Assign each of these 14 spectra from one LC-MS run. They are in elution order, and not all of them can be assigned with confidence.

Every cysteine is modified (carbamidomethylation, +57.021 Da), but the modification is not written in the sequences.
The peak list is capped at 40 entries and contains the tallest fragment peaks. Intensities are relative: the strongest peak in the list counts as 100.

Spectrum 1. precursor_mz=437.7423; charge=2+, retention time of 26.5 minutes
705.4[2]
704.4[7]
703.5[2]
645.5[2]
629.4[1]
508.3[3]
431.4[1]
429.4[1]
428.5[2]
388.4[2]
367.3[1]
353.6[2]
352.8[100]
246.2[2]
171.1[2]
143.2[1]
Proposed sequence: GLPVFDAR (90%)
Labelled peaks:
- 143.2: a2
- 171.1: b2
- 246.2: y2
- 352.8: y6(2+)
- 367.3: b4
- 508.3: y4
- 629.4: b6
- 704.4: y6
- 705.4: y6 isotope

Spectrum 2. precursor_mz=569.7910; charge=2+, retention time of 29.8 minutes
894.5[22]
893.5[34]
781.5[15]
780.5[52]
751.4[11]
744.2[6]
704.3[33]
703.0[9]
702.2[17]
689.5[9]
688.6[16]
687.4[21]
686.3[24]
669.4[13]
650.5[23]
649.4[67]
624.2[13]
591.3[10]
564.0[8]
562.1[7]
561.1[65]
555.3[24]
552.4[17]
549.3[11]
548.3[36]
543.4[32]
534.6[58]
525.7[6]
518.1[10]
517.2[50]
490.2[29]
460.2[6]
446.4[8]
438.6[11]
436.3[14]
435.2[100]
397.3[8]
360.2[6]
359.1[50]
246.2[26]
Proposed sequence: MNLMTIPYR (99%)
Labelled peaks:
- 359.1: b3
- 360.2: b3 isotope
- 435.2: y3
- 436.3: y3 isotope
- 490.2: b4
- 548.3: y4
- 549.3: y4 isotope
- 561.1: prec-H2O(2+)
- 591.3: b5
- 649.4: y5
- 650.5: y5 isotope
- 686.3: b6-H2O
- 704.3: b6
- 780.5: y6
- 781.5: y6 isotope
- 893.5: y7
- 894.5: y7 isotope

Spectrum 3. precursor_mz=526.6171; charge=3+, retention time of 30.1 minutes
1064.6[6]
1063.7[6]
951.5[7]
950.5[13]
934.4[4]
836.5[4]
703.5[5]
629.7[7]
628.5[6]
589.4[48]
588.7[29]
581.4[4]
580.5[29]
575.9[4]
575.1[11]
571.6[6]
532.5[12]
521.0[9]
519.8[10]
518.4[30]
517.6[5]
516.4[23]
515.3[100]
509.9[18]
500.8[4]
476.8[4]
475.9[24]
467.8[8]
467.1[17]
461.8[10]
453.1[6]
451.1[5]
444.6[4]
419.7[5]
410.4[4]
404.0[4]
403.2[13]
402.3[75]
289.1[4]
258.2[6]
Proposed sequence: IPHMGWNNLIINR (90%)
Labelled peaks:
- 258.2: y4(2+)
- 289.1: y2
- 402.3: y3
- 403.2: y3 isotope
- 475.9: b8(2+)
- 515.3: y4
- 516.4: y4 isotope
- 518.4: b5-H2O
- 521.0: prec-H2O(3+)
- 532.5: b9(2+)
- 588.7: b10(2+)
- 628.5: y5
- 836.5: b7
- 950.5: b8
- 951.5: b8 isotope
- 1063.7: b9

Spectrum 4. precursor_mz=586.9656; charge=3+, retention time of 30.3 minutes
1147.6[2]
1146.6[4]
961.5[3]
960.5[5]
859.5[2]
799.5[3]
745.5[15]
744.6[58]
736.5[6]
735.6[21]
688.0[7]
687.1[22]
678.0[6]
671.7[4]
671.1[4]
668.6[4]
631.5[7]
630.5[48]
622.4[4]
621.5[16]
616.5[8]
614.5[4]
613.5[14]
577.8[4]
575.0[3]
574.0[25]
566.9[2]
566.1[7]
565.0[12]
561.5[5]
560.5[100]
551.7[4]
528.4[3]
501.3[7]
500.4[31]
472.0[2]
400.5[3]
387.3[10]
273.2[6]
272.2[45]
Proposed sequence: ISDTHYAATWLLDPR (99%)
Labelled peaks:
- 272.2: y2
- 387.3: y3
- 400.5: y6(2+)
- 500.4: y4
- 501.3: y4 isotope
- 565.0: b10-H2O(2+)
- 574.0: b10(2+)
- 613.5: y5
- 614.5: y5 isotope
- 621.5: b11-H2O(2+)
- 630.5: b11(2+)
- 678.0: b12-H2O(2+)
- 687.1: b12(2+)
- 735.6: b13-H2O(2+)
- 744.6: b13(2+)
- 799.5: y6
- 859.5: b8
- 960.5: b9
- 961.5: b9 isotope
- 1146.6: b10
- 1147.6: b10 isotope

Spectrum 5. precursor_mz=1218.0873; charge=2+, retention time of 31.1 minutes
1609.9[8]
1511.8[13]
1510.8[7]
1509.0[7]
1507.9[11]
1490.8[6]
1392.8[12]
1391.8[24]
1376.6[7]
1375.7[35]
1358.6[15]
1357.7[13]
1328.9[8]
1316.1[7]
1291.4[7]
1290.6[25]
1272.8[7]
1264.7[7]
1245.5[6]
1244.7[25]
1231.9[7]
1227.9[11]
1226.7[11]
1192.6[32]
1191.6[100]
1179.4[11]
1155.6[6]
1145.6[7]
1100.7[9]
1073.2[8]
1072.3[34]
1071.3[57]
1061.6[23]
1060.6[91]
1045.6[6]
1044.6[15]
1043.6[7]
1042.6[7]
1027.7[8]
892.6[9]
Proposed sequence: MLLQQGCNVTVMPASSTVDDIR (90%)
Labelled peaks:
- 892.6: y8
- 1027.7: b9-NH3
- 1042.6: y10-H2O
- 1043.6: y10-NH3
- 1044.6: b9
- 1045.6: b9 isotope
- 1060.6: y10
- 1061.6: y10 isotope
- 1145.6: b10
- 1191.6: y11
- 1192.6: y11 isotope
- 1226.7: b11-H2O
- 1244.7: b11
- 1245.5: b11 isotope
- 1290.6: y12
- 1357.7: b12-H2O
- 1358.6: b12-NH3
- 1375.7: b12
- 1376.6: b12 isotope
- 1391.8: y13
- 1392.8: y13 isotope
- 1490.8: y14

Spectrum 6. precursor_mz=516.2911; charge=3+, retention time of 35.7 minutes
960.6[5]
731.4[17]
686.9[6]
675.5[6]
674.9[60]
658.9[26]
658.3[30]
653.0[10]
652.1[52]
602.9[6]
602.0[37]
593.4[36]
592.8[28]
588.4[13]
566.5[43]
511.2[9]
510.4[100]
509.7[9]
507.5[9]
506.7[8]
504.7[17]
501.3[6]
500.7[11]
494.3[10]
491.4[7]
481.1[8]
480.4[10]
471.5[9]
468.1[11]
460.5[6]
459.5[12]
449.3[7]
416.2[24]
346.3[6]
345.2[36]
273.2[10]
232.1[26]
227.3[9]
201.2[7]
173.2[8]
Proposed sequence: LLNAVTAFEATALGR (99%)
Labelled peaks:
- 173.2: y3(2+)
- 227.3: b2
- 232.1: y2
- 345.2: y3
- 416.2: y4
- 468.1: y9(2+)
- 471.5: b9-H2O(2+)
- 480.4: b9(2+)
- 494.3: b5-NH3
- 506.7: b10-H2O(2+)
- 510.4: prec-H2O(3+)
- 566.5: b11(2+)
- 588.4: y6
- 592.8: b12-H2O(2+)
- 602.0: b12(2+)
- 658.3: b13(2+)
- 686.9: b14(2+)

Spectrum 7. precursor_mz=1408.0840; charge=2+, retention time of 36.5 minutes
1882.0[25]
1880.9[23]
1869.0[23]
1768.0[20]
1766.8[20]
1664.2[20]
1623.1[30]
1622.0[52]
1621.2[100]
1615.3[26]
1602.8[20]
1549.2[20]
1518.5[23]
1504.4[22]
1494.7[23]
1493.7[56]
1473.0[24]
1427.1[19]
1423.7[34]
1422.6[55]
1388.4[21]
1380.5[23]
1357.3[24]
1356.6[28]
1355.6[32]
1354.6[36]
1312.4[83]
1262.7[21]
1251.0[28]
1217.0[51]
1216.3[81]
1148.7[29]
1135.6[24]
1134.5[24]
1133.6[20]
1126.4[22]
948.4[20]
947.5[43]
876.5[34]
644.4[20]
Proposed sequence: VTDQSLCMNCLACEWACSTAFYK (90%)
Labelled peaks:
- 644.4: b6
- 876.5: y7
- 947.5: y8
- 948.4: y8 isotope
- 1133.6: y9
- 1262.7: y10
- 1422.6: y11
- 1423.7: y11 isotope
- 1493.7: y12
- 1494.7: y12 isotope
- 1766.8: y14
- 1880.9: y15
- 1882.0: y15 isotope

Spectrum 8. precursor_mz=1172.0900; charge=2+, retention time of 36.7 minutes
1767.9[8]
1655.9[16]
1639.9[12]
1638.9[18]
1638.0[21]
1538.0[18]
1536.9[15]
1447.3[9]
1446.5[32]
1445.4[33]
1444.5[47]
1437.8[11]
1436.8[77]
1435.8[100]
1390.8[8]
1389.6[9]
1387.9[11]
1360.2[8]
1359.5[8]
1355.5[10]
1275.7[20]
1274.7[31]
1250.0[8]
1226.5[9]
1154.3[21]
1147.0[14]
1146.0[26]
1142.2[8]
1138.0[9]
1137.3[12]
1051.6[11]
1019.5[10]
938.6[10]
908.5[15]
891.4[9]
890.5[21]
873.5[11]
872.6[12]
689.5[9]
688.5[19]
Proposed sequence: GLSGYVETTPGDFTTEPLAFIK (60%); else another sequence or form (40%)
Labelled peaks:
- 688.5: y6 or b7-H2O
- 890.5: b9-H2O
- 891.4: b9-H2O isotope
- 908.5: b9
- 1435.8: y13
- 1436.8: y13 isotope
- 1536.9: y14
- 1638.0: y15
- 1638.9: y15 isotope
- 1655.9: b16

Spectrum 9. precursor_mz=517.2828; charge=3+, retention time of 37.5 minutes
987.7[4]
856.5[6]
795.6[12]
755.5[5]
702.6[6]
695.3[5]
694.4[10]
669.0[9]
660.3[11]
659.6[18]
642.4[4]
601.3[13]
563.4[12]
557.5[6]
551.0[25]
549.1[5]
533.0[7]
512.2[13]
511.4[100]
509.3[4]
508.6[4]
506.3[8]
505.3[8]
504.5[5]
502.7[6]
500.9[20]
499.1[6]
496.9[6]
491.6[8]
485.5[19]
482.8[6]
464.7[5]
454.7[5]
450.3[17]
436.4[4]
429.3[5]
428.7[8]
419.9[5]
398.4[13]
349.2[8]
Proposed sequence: TLNIEALTMLTMAK (90%)
Labelled peaks:
- 349.2: y3
- 398.4: y7(2+)
- 419.9: b8-H2O(2+)
- 450.3: y4
- 454.7: y8(2+)
- 485.5: b9-H2O(2+)
- 511.4: prec-H2O(3+)
- 551.0: b10(2+)
- 563.4: y5
- 601.3: b11(2+)
- 642.4: b6
- 659.6: y12-H2O(2+)
- 694.4: y6
- 695.3: y6 isotope
- 755.5: b7
- 795.6: y7
- 856.5: b8

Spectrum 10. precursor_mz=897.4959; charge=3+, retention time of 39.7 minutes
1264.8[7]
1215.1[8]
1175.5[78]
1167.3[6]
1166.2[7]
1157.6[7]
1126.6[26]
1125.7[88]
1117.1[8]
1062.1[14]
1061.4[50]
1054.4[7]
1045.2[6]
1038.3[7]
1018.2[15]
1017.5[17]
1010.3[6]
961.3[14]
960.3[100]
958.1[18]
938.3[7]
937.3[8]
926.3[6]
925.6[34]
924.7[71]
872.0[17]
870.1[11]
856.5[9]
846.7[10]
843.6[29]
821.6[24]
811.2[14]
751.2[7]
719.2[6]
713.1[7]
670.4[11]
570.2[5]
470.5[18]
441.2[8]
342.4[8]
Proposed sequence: DLLVESDAPLDVQAWVLRPDVVIK (45%); else DLLVESDAPLDVQAWVLRPDVVLK (45%)
The I/L forms fit the peaks equally well.
Labelled peaks (best match):
- 342.4: b3 or y3-NH3
- 441.2: b4
- 470.5: y8(2+)
- 570.2: b5
- 670.4: y6
- 821.6: y22(3+)
- 843.6: b8
- 924.7: y16(2+)
- 960.3: y17(2+)
- 1017.5: y18(2+)
- 1061.4: y19(2+)
- 1125.7: y20(2+)
- 1157.6: b21-H2O(2+)
- 1166.2: y21-H2O(2+)
- 1175.5: y21(2+)

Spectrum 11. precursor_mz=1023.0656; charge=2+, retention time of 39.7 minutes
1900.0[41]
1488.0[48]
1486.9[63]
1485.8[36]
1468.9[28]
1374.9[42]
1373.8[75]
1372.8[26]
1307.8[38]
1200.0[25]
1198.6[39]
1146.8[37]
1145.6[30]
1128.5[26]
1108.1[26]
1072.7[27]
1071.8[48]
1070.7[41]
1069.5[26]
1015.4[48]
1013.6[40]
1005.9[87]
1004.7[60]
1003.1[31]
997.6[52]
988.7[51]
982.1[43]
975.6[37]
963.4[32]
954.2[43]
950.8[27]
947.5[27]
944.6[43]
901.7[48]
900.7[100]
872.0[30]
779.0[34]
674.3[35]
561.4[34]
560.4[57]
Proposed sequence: FLDALLSSQGLNLINEAVK (90%)
Labelled peaks:
- 560.4: y5 or b5
- 900.7: y8
- 901.7: y8 isotope
- 947.5: a9
- 975.6: b9
- 1013.6: y9
- 1070.7: y10
- 1128.5: b11-NH3
- 1145.6: b11
- 1198.6: y11
- 1372.8: y13 or b13
- 1468.9: b14-NH3 or y14-NH3
- 1485.8: y14

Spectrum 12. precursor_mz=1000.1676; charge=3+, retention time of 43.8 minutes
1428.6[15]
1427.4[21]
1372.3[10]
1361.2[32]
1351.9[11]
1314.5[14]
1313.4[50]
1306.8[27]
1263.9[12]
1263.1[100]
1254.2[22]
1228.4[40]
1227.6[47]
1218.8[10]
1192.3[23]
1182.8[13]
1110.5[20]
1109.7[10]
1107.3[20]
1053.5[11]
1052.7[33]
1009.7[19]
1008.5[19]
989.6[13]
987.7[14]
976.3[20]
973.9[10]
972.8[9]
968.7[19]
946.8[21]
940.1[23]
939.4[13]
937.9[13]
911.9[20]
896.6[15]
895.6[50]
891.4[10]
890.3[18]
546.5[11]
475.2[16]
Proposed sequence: LEFTETETDRLADELGAVLDYAATLNK (90%)
Labelled peaks:
- 475.2: y4
- 546.5: y5
- 895.6: y8
- 896.6: y8 isotope
- 946.8: b17(2+)
- 1008.5: y9
- 1052.7: b19(2+)
- 1107.3: y10
- 1110.5: b20(2+)
- 1182.8: b21-H2O(2+)
- 1227.6: b22(2+)
- 1313.4: b24(2+)

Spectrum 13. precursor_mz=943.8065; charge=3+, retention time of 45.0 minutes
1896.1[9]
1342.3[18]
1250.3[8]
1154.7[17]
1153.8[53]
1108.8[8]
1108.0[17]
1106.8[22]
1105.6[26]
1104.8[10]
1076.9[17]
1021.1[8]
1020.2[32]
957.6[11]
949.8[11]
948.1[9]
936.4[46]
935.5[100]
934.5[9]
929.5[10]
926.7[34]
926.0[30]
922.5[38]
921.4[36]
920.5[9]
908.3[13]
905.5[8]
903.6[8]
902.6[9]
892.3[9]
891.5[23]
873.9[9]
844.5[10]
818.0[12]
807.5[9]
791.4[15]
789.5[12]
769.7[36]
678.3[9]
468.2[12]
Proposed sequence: MEGFNVLFPIGWDAFGLPTENYAIK (60%); else another sequence or form (40%)
Labelled peaks:
- 468.2: y8(2+)
- 678.3: b6
- 789.5: b14(2+)
- 791.4: b7
- 891.5: b16(2+)
- 920.5: b8-H2O
- 921.4: b8-NH3
- 935.5: y8
- 936.4: y8 isotope
- 948.1: b17(2+)
- 1020.2: y18(2+)
- 1076.9: y19(2+)
- 1105.6: y10
- 1106.8: y10 isotope
- 1250.3: b22(2+)
- 1342.3: b24(2+)

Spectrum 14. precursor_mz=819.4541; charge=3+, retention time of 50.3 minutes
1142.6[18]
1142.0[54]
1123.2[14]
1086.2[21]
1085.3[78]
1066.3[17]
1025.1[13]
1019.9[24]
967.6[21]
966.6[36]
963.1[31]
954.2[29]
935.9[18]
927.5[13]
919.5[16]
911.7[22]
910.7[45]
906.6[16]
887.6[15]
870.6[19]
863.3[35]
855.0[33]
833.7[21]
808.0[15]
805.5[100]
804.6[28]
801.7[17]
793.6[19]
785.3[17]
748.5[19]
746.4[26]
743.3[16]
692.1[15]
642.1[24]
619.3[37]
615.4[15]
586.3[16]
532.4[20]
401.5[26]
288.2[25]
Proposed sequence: IVIMEPLGITEDALQTLSMLLR (90%)
Labelled peaks:
- 288.2: y2
- 401.5: y3
- 532.4: y4
- 586.3: b5
- 619.3: y5
- 692.1: b13(2+)
- 746.4: y13(2+)
- 748.5: b14(2+)
- 793.6: y14-H2O(2+)
- 833.7: y7
- 863.3: b16(2+)
- 887.6: y16(2+)
- 910.7: b17-H2O(2+)
- 919.5: b17(2+)
- 954.2: b18-H2O(2+)
- 963.1: b18(2+)
- 966.6: b9
- 967.6: b9 isotope
- 1019.9: b19-H2O(2+)
- 1066.3: y19(2+)
- 1085.3: b20(2+)
- 1142.0: b21(2+)

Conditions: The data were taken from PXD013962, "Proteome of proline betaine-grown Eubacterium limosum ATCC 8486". Material from Eubacterium limosum was analysed. Cleaved with trypsin. Analysis was carried out on Orbitrap Fusion. Fragment tolerance: 0.5 m/z.